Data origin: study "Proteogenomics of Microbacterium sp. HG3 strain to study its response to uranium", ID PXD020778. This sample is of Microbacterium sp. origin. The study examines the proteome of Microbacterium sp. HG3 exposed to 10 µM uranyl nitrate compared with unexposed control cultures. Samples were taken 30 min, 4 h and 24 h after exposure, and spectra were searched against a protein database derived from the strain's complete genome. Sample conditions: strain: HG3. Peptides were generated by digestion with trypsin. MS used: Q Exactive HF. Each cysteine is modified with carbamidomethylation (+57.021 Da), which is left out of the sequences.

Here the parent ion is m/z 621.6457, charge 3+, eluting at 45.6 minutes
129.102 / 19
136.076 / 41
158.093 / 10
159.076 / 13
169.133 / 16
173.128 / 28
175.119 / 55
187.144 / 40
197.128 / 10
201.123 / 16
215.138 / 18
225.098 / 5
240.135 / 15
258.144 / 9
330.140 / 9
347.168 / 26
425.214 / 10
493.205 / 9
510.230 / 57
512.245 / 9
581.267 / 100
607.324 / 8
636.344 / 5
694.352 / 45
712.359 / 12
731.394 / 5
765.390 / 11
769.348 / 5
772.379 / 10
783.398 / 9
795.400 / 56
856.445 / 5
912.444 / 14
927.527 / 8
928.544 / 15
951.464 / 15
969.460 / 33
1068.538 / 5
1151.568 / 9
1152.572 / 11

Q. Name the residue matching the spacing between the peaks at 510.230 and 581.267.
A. A residue mass of 71.037, that of alanine (A), matches the observed gap of 71.037.

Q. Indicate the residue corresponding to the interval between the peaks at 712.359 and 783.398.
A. Here the gap is 71.039, a match for alanine (A) with its residue mass of 71.037.

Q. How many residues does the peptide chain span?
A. It contains 18 residues.

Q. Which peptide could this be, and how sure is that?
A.
- TVSHSLSAEGVTLAYGDR	0.99

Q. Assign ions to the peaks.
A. y5+ (581.267), y4+ (510.230), y7+ (795.400), y1+ (175.119), y6+ (694.352), Y immonium (136.076), TL-CO internal (187.144), b10+ (969.460), a2+ (173.128), y3+ (347.168), TL internal (215.138), b2+ (201.123), GVT-H2O internal (240.135), b9+ (912.444), SA internal (159.076), b7+ (712.359), b8-H2O+ (765.390), y11+ iso1 (1152.572), y1-NH3+ (158.093), TL-H2O internal (197.128), b4+ (425.214), b8+ (783.398), y4-NH3+ (493.205), y11+ (1151.568), b5+ (512.245), y3-NH3+ (330.140), GVT internal (258.144), b6-H2O+ (607.324), b11+ (1068.538), SH internal (225.098)

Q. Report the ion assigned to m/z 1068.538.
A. You are looking at b11+ at m/z 1068.538, which corresponds to the first 11 residues (TVSHSLSAEGV), charge 1+.

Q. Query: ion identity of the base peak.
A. m/z 581.267 corresponds to y5+, i.e. the last 5 residues (AYGDR), charge 1+.

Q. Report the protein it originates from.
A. ABC transporter ATP-binding protein (NMQ05_01610, A0ACD4B6V6, Microbacterium maritypicum), residues 2 to 19 (shared; other genes: 1).